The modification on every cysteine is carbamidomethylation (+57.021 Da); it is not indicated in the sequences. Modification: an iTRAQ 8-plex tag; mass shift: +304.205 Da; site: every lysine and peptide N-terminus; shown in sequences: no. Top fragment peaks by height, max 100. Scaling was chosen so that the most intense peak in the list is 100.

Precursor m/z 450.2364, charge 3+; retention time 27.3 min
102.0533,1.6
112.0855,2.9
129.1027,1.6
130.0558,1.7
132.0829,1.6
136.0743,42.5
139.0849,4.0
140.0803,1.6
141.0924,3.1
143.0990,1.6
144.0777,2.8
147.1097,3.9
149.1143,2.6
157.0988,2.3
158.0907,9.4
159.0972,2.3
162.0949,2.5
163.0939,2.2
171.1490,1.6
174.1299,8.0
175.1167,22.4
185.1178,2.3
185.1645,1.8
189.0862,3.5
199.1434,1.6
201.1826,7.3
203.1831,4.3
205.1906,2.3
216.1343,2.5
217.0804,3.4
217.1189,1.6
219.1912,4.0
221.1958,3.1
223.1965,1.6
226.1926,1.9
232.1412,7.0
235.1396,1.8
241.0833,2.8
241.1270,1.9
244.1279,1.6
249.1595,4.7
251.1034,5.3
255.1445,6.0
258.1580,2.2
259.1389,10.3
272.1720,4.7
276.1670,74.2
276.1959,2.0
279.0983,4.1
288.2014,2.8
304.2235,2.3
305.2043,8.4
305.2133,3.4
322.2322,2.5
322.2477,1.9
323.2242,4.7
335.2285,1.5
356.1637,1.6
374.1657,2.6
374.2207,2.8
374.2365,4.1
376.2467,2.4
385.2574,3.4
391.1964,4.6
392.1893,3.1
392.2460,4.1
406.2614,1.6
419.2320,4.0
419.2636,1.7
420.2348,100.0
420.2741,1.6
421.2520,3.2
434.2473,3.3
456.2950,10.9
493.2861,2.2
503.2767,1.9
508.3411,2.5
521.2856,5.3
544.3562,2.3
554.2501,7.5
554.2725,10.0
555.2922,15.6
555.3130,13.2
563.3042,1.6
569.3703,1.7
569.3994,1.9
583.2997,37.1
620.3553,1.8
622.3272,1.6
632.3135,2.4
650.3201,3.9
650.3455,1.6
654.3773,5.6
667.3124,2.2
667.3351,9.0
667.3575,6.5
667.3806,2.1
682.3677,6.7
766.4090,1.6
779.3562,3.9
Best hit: DYVIYDTR (0.99)
Modifications: only the fixed ones
Elemental formula: C54[13C]7H93N14[15N]O19
Calculated mass: 1347.6977 Da
Matched intensity: 61%
Cleavages seen: 7 of 7
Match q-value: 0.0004
Protein: Titin (TTN, A0ABI8A553)
Residues: 31435-31442
Neutral mass: 1347.687 Da
Fragment ions:
m/z 420.23: b(1)
m/z 276.17: y(2)
m/z 136.07: imm(Y)
m/z 583.30: b(2)
m/z 175.12: y(1)
m/z 555.31: a(2)
m/z 259.14: y(2)-NH3
m/z 158.09: y(1)-NH3
m/z 667.34: y(5)
m/z 554.25: y(4)
m/z 682.37: b(3)
m/z 654.38: a(3)
m/z 251.10: internal YD-CO
m/z 391.20: y(3)
m/z 392.25: a(1)
m/z 279.10: internal YD
m/z 650.32: y(5)-NH3
m/z 189.09: internal DT-CO
m/z 217.08: internal DT
m/z 305.21: cleaved tag
m/z 112.09: imm(R-NH3)
m/z 374.17: y(3)-NH3
m/z 258.16: y(2)-H2O
m/z 766.41: y(6)

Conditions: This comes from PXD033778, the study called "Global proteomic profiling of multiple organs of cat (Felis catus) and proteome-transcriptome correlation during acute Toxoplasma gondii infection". Sample species: Felis catus. The sample: time: 7 days post-infection. Digestion: trypsin. Data were collected on TripleTOF 5600.